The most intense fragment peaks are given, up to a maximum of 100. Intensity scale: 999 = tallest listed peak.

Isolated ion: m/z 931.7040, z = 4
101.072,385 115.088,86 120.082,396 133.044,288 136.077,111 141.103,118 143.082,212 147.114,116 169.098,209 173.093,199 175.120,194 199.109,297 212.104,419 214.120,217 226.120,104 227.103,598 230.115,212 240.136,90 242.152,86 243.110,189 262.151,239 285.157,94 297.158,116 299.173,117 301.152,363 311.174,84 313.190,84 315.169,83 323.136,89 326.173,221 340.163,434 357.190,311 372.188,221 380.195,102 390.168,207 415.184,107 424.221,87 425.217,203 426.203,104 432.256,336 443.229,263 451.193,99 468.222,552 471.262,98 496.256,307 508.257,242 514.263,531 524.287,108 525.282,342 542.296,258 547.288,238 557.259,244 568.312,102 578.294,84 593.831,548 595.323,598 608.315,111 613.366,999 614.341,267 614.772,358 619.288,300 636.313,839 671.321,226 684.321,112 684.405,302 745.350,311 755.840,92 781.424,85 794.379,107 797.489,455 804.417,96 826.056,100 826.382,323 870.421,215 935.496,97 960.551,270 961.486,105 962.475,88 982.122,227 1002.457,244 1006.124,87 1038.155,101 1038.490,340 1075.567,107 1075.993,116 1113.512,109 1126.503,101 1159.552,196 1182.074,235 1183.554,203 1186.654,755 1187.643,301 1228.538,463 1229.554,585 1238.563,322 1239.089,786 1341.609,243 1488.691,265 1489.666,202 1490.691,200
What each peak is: y1 +R at 175.120 | y2 +S at 262.151 | y4 +AV at 432.256 | y5 +D at 547.288 | y7 +WH at 870.421 | y9 +NE at 1113.512 | y9 2+ at 557.259 | y10 +N[Deamidated] at 1228.538 | y10 2+ at 614.772 | y11 +I at 1341.609 | y11 2+ at 671.321 | y12 +F at 1488.691 | y16 2+ at 1002.457 | y17 2+ +F at 1075.993 | y20 2+ +PEV at 1238.563 | y20 3+ at 826.056 | b2 +AA at 143.082 | b3 +A at 214.120 | b4 +T at 315.169 | b5 +Q at 443.229 | b6 +A at 514.263 | b9 +VPA at 781.424 | y20-H2O 2+ at 1229.554 | b4-H2O at 297.158 | b5-H2O at 425.217 | b5-NH3 at 426.203 | b6-H2O at 496.256 | b7-H2O at 595.323 | a2 at 115.088 | int. QAV at 299.173 | int. ATQ at 301.152 | int. PEV at 326.173 | int. PNQ at 340.163 | int. AATQ at 372.188 | int. PAPN at 380.195 | int. PNQQ at 468.222 | int. PAPNQ at 508.257 | int. PAPNQQ at 636.313 | immonium Q at 101.072 | immonium F at 120.082 | immonium C(cam) at 133.044
Candidate: AAATQAVPAPNQQPEVFC[Carbamidomethyl]NQIFIN[Deamidated]NEWHDAVSR
Match probability: 98%
Calculated monoisotopic mass: 3722.7536 Da | Intensity explained: 46% | Protein: Aldehyde dehydrogenase, mitochondrial (ALDH2, P05091) | Precursor neutral mass: 3722.787 Da

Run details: Source organism: Homo sapiens. The sample: method: Q Exactive, LC-MS/MS. Fragmentation type: HCD.